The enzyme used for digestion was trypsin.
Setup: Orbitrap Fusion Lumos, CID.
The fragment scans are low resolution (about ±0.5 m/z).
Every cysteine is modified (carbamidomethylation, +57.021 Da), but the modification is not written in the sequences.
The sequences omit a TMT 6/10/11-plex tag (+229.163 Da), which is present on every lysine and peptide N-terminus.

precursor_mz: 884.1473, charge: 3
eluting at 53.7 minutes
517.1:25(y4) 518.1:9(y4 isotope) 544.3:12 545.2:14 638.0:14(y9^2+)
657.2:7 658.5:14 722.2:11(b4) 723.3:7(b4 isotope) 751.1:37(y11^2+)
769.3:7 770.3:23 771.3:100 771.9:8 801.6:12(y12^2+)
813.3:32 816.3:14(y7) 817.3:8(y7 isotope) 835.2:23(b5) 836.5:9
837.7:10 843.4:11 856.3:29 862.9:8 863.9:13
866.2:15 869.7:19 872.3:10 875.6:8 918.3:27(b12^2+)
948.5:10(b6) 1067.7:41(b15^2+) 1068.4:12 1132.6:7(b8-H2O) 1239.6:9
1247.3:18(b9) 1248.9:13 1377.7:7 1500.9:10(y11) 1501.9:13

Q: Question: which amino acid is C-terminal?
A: Arginine, R.

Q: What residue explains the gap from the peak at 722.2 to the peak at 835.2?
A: The residue matching the gap of 113.0 is leucine or isoleucine (L/I), residue mass 113.1.

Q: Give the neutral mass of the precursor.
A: 2649.420 Da, where the mass equals 3 times (m/z − 1.00728).

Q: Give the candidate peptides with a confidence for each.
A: NCFALLTTPETKPSDTQIR (very strong, 99%)

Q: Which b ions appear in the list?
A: b4, b5, b6, b9, b12 and b15.

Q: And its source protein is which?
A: Vacuolar protein sorting 13D (Vps13d, B1ART2), residues 897 to 915.